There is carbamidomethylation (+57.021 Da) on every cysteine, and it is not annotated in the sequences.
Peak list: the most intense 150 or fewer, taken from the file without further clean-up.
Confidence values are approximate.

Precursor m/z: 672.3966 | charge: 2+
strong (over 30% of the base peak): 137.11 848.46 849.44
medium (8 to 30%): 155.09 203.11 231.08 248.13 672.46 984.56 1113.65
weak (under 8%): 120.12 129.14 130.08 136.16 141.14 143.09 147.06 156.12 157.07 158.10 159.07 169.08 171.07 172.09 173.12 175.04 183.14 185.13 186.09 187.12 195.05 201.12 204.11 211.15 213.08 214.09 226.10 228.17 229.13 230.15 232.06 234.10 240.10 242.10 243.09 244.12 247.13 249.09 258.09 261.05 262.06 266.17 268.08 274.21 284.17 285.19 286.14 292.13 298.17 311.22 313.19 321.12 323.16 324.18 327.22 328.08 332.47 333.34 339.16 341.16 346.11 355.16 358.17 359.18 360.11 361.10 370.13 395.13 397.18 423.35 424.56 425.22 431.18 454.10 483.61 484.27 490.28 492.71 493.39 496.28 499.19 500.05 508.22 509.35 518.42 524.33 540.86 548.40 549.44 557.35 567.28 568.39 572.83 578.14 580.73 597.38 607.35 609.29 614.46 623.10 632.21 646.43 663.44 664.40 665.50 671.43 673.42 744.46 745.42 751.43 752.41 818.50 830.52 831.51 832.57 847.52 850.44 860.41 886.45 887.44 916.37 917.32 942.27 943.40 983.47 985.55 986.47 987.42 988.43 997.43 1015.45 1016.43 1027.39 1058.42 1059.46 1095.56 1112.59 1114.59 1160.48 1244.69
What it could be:
- VMEK(+8)PSPLLVGR(+10) 99%
Modifications: a heavy SILAC label on K4 and a heavy SILAC label on R12
Formula: C47[13C]12H104N10[15N]6O16S
Theoretical neutral mass: 1342.7762 Da
Intensity explained: 43%
Bond coverage: 8 of 11
Fragment assignments: 185.13 = y1, 203.11 = a2, 231.08 = b2, 242.10 = y2, 341.16 = y3, 360.11 = b3, 361.10 = b3 isotope, 557.35 = y10^2+, 664.40 = y6, 665.50 = y6 isotope, 751.43 = y7, 752.41 = y7 isotope, 830.52 = y8-H2O, 848.46 = y8, 849.44 = y8 isotope, 984.56 = y9, 1113.65 = y10, 1114.59 = y10 isotope

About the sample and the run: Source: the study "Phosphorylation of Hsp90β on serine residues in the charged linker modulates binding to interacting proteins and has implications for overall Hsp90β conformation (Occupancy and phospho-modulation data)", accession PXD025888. Origin (species): Homo sapiens. Acquisition instrument: Orbitrap Fusion. Expect fragment mass errors of up to 0.5 m/z.